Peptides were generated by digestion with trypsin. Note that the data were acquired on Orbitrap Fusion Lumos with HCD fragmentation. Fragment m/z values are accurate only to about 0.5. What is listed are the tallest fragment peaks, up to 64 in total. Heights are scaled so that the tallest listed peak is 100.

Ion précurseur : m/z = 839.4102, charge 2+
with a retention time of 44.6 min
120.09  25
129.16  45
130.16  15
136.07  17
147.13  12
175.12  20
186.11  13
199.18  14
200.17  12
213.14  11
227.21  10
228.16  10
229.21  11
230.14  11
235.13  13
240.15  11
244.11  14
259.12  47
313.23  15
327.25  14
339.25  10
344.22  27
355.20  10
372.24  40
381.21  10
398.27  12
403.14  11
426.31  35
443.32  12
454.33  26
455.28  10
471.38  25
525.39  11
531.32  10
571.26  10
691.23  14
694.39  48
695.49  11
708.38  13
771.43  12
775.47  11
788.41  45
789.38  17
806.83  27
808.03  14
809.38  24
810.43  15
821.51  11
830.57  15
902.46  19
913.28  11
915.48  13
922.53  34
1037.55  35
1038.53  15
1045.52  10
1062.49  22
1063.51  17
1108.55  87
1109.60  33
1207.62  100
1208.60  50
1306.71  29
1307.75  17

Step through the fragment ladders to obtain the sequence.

Precursor m/z 839.4102, charge 2+, neutral mass 1676.806 Da.

y ladder, starting at 19.018 for water plus a proton, read from the C-terminus:
y1 175.12: +156.10 = R
y ion 403.14: +228.02 = tentatively D + L/I, or E + V, or M + P, or N + N, order unknown
y ion 531.32: +128.18 = K/Q
y ion 694.39: +163.07 = Y
y ion 809.38: +114.99 = D
y ion 922.53: +113.15 = L/I
y ion 1037.55: +115.02 = D
y ion 1108.55: +71.00 = A
y ion 1207.62: +99.07 = V
y ion 1306.71: +99.09 = V
Mass difference, last y ion to MH+: 371.10 = residues left unassigned

b series, read from the N-terminus, beginning at a proton (1.007):
b ion 259.12: +258.11 = a gap consistent with E + E
b ion 372.24: +113.12 = L/I
b ion 471.38: +99.14 = V

The steps fix [258.11]LVVADLDY(K/Q)[228.02]R, where a mass stands for residues that they leave open. Each L may be isoleucine.

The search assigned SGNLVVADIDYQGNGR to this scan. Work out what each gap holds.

- SGN: calculated 258.096, observed 258.11
- GNG: calculated 228.086, observed 228.02
Whole peptide: calculated 1676.812 Da, measured 1676.806.

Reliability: secure, 99%
Identified fragments:
imm Y: 136.07
y1+: 175.12
b3+: 259.12
a4+: 344.22
b4-NH3+: 355.20
b4+: 372.24
y4+: 403.14
a5+: 443.32
b5-NH3+: 454.33
b5-NH3+ isotope: 455.28
b5+: 471.38
y5+: 531.32
y6+: 694.39
y6+ isotope: 695.49
y7+: 809.38
y7+ isotope: 810.43
p-H2O++: 830.57
y8+: 922.53
y9+: 1037.55
y9+ isotope: 1038.53
y10+: 1108.55
y10+ isotope: 1109.60
y11+: 1207.62
y11+ isotope: 1208.60
y12+: 1306.71
y12+ isotope: 1307.75